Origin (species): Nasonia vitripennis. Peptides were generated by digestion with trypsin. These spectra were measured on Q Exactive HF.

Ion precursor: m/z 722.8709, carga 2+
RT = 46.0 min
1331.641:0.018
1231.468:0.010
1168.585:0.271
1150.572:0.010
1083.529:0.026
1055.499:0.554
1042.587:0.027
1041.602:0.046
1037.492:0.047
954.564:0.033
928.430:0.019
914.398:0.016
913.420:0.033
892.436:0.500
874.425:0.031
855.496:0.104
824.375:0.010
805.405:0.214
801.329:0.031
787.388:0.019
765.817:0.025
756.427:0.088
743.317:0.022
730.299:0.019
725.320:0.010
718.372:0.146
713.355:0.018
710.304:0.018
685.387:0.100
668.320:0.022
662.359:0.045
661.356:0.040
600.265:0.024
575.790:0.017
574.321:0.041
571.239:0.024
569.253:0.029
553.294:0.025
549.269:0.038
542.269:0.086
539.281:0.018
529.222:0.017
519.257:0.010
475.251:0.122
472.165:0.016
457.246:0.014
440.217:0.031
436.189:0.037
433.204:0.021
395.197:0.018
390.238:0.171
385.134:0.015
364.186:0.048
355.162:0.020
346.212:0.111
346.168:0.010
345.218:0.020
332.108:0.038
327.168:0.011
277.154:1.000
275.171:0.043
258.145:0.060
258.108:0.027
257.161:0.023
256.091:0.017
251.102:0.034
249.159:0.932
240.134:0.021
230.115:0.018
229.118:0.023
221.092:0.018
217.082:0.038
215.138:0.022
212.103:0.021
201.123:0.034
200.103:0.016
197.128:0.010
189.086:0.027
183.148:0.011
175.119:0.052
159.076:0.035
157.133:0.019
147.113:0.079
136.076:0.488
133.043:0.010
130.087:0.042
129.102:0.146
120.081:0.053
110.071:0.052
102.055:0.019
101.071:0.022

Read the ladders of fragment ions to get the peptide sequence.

The precursor ion at m/z 722.8709 carries charge 2+, so its neutral mass is 1443.727 Da.

y series, read from the C-terminus, starting from water plus a proton (19.018):
y1 147.113: +128.095 = K
y2 275.171: +128.058 = Q
y3 346.212: +71.041 = A
y4 475.251: +129.039 = E
y5 574.321: +99.070 = V
y6 661.356: +87.035 = S
y7 718.372: +57.016 = G
y8 805.405: +87.033 = S
y9 892.436: +87.031 = S
y10 1055.499: +163.063 = Y
y11 1168.585: +113.086 = L/I
y12 1331.641: +163.056 = Y
What is left from the last y ion to MH+: 113.09 = L/I

In the b series, reading runs from the N-terminus and begins at a proton (1.007):
b2 277.154: +276.147 = perhaps L/I + Y (order unknown)
b3 390.238: +113.084 = L/I

We match the spectrum to LYIYSSGSVEAQK, calculated mass 1443.725 Da. The steps do not tell L from I, so the letters chosen there are not shown by the ladders.

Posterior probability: 99%
What each peak is:
  101.071 immonium Q
  102.055 immonium E
  129.102 y1-18
  130.087 y1-17
  136.076 immonium Y
  147.113 y1
  200.103 internal AQ
  201.123 internal VE-28
  229.118 internal VE
  249.159 a2
  251.102 internal YS
  257.161 y2-18
  258.145 y2-17
  275.171 y2
  277.154 b2
  346.212 y3
  364.186 internal IYS
  390.238 b3
  440.217 internal YIY
  475.251 y4
  574.321 y5
  575.790 y11-18^2+
  661.356 y6
  718.372 y7
  787.388 y8-18
  805.405 y8
  874.425 y9-18
  892.436 y9
  1037.492 y10-18
  1055.499 y10
  1150.572 y11-18
  1168.585 y11
  1331.641 y12